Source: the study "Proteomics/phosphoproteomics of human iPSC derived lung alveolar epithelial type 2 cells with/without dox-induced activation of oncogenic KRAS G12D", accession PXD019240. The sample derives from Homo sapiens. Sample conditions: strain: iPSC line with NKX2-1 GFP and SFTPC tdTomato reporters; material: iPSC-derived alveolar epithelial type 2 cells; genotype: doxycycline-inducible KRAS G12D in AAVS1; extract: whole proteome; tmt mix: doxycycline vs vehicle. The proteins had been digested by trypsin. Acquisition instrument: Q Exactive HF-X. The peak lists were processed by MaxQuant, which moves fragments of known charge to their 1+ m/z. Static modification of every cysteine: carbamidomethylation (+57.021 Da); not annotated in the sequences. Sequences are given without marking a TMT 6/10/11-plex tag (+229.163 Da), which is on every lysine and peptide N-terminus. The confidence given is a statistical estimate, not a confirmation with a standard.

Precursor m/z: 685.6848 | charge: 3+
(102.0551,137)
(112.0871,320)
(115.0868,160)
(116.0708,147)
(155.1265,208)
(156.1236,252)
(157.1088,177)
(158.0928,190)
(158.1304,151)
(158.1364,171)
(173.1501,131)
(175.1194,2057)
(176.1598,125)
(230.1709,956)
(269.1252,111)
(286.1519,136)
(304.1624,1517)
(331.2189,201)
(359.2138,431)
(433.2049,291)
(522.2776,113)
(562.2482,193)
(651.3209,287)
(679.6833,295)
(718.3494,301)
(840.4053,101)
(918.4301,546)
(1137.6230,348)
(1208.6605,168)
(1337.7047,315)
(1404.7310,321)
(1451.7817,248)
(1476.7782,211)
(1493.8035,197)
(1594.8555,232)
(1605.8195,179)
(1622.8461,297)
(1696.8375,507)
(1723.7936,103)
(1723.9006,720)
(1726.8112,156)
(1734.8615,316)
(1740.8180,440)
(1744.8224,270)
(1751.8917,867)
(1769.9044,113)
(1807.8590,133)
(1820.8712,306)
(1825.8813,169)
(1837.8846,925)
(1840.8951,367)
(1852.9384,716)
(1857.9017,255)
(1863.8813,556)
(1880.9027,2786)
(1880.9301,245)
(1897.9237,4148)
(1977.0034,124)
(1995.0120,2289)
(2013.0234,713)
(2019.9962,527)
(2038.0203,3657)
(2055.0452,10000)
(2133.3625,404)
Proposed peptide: EYEKEAEREEER
Assignment confidence: firm
Mods: only the fixed ones; Calculated monoisotopic mass: 2054.0322 Da; Matched intensity: 54%; From protein: RNA-binding protein 25 (RBM25, P49756); Precursor neutral mass: 2054.033 Da; Order taken from the database: K4-E5
Matched peaks:
(102.0551,137) imm(E)
(112.0871,320) imm(R-NH3)
(115.0868,160) unassigned
(116.0708,147) unassigned
(155.1265,208) unassigned
(156.1236,252) unassigned
(157.1088,177) y1-H2O
(158.0928,190) y1-NH3
(158.1304,151) unassigned
(158.1364,171) unassigned
(173.1501,131) unassigned
(175.1194,2057) y1
(176.1598,125) unassigned
(230.1709,956) intact tag
(269.1252,111) unassigned
(286.1519,136) y2-H2O
(304.1624,1517) y2
(331.2189,201) a1
(359.2138,431) b1
(433.2049,291) y3
(522.2776,113) b2
(562.2482,193) y4
(651.3209,287) b3
(679.6833,295) prec-H2O 3+
(718.3494,301) y5
(840.4053,101) y11-NH3 2+
(918.4301,546) y7
(1137.6230,348) b5
(1208.6605,168) b6
(1337.7047,315) b7
(1404.7310,321) y9
(1451.7817,248) unassigned
(1476.7782,211) b8-NH3
(1493.8035,197) b8
(1594.8555,232) a9
(1605.8195,179) b9-NH3
(1622.8461,297) b9
(1696.8375,507) y11
(1723.7936,103) unassigned
(1723.9006,720) a10
(1726.8112,156) unassigned
(1734.8615,316) b10-NH3
(1740.8180,440) unassigned
(1744.8224,270) unassigned
(1751.8917,867) b10
(1769.9044,113) unassigned
(1807.8590,133) unassigned
(1820.8712,306) unassigned
(1825.8813,169) unassigned
(1837.8846,925) unassigned
(1840.8951,367) unassigned
(1852.9384,716) a11
(1857.9017,255) unassigned
(1863.8813,556) unassigned
(1880.9027,2786) unassigned
(1880.9301,245) b11
(1897.9237,4148) unassigned
(1977.0034,124) unassigned
(1995.0120,2289) unassigned
(2013.0234,713) unassigned
(2019.9962,527) unassigned
(2038.0203,3657) unassigned
(2055.0452,10000) prec
(2133.3625,404) unassigned